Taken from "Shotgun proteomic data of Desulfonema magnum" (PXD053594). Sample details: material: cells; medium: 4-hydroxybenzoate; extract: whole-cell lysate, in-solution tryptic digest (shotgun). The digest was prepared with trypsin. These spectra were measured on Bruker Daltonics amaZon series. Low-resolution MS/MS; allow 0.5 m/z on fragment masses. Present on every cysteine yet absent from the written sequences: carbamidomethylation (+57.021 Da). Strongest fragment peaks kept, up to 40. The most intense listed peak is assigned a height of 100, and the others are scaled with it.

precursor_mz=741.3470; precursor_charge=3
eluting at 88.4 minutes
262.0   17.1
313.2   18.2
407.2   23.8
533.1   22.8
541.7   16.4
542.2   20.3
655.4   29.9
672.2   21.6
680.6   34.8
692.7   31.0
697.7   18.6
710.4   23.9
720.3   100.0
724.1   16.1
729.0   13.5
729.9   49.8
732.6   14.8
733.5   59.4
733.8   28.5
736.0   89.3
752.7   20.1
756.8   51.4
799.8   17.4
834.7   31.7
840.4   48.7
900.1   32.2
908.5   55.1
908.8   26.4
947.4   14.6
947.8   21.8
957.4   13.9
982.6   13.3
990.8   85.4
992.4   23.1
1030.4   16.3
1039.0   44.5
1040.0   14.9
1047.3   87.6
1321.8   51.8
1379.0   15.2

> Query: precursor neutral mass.
2221.019 Da, where the mass equals 3 times (m/z − 1.00728).

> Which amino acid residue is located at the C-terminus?
K (lysine).

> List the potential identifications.
KIAPNADEWDNNHYFPYK
Confidence: secure, 99%

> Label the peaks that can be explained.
{"y17²⁺": 1047.3, "y16²⁺": 990.8, "b15²⁺": 908.5, "y11²⁺": 756.8, "b17²⁺": 1039.0, "b14²⁺": 834.7, "y10²⁺ or b17³⁺": 692.7, "b7": 710.4, "y3": 407.2, "b3": 313.2, "y8²⁺": 541.7, "b16²⁺": 957.4}

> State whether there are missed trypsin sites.
Missed after K1; count 1.

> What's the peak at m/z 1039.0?
Assignment for m/z 1039.0: b17²⁺, i.e. the first 17 residues (KIAPNADEWDNNHYFPY), charge 2+.

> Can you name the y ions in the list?
y3, y8, y11, y16 and y17.